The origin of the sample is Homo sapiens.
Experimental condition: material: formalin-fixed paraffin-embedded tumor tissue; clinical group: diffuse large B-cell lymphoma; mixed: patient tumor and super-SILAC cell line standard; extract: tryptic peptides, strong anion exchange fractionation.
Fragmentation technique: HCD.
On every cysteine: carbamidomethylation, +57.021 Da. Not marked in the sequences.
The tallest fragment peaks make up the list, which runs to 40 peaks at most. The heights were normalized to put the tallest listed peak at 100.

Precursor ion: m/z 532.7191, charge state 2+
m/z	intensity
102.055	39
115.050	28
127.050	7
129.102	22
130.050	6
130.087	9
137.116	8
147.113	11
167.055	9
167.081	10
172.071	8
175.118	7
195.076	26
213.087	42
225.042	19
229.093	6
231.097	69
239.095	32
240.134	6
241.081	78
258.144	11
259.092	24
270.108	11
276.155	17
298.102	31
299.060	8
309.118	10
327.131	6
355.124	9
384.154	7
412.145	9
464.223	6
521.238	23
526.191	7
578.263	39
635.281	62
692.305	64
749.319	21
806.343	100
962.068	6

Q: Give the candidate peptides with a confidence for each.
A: EEGGGGGGGMEK
Confidence: 0.99

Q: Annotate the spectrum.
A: 147.113 (y1) | 276.155 (y2) | 521.238 (y5) | 578.263 (y6) | 635.281 (y7) | 692.305 (y8) | 749.319 (y9) | 806.343 (y10) | 259.092 (b2) | 129.102 (y1-H2O) | 130.087 (y1-NH3) | 258.144 (y2-H2O) | 241.081 (b2-H2O) | 298.102 (b3-H2O) | 355.124 (b4-H2O) | 412.145 (b5-H2O) | 526.191 (b7-H2O) | 102.055 (a1) | 231.097 (a2) | 115.050 (int(GG)) | 172.071 (int(GGG)) | 229.093 (int(GGGG))